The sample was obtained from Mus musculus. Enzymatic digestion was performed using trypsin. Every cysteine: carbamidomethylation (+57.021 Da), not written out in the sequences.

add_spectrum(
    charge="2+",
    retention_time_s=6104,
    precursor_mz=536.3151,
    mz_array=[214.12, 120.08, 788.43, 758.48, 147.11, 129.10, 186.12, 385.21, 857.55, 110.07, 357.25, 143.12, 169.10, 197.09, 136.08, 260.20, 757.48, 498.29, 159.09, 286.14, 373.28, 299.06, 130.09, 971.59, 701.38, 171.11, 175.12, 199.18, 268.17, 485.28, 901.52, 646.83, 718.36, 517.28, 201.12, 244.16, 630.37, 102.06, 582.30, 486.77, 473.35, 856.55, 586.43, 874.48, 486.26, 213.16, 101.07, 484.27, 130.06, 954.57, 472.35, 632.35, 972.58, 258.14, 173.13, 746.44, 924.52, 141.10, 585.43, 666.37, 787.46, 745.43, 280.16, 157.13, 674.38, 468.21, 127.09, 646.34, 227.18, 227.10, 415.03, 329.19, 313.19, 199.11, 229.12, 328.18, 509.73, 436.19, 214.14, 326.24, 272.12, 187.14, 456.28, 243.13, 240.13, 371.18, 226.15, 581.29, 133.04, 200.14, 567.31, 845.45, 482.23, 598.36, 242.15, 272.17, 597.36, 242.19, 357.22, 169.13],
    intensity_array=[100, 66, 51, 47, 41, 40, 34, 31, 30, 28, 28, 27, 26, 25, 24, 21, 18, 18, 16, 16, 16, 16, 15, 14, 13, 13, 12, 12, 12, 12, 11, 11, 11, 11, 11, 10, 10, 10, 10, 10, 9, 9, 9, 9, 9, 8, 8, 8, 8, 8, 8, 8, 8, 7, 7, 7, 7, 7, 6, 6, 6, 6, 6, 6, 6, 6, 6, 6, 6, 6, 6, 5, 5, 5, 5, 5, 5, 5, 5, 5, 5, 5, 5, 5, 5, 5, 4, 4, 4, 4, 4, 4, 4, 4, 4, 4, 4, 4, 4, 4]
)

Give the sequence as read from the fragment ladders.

The neutral mass of the precursor (m/z 536.3151, 2+) is 1070.616 Da.

With water plus a proton (19.018) as the starting point, the y ladder from the C-terminus reads:
y1 147.11: +128.09 = K
y2 260.20: +113.09 = L/I
y3 357.25: +97.05 = P
y4 517.28: +160.03 = C(+57.02)
y5 630.37: +113.09 = L/I
y7 788.43: +158.06 = a gap consistent with A + S, or G + T
y8 901.52: +113.09 = L/I
Interval from the last y ion to the full peptide (MH+): 170.10 = a gap consistent with A + V, or G + L/I

So far the sequence reads {170.10}L{158.06}LCPLK, with masses in place of the unread parts. Read L as L or I.

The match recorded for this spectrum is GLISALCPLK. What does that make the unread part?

170.10: GL, 170.106 by calculation
158.06: SA, 158.069 by calculation
The whole peptide comes to 1070.616 Da, against 1070.616 measured.

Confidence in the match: firm, 99%
Fragment ions: 788.43 (y(7)), 147.11 (y(1)), 129.10 (y(1)-H2O), 357.25 (y(3)), 143.12 (a(2)), 260.20 (y(2)), 130.09 (y(1)-NH3), 171.11 (b(2)), 901.52 (y(8)), 517.28 (y(4)), 630.37 (y(5)), 133.04 (C(cam) immonium), 242.19 (y(2)-H2O)
Probable second peptide in the scan: VNVGDIVIIK, charge 2, m/z 535.33; its peaks: 214.12 (b(2)), 313.19 (b(3)), 373.28 (y(3)), 472.35 (y(4)), 585.43 (y(5)), 757.48 (y(7)), 856.55 (y(8))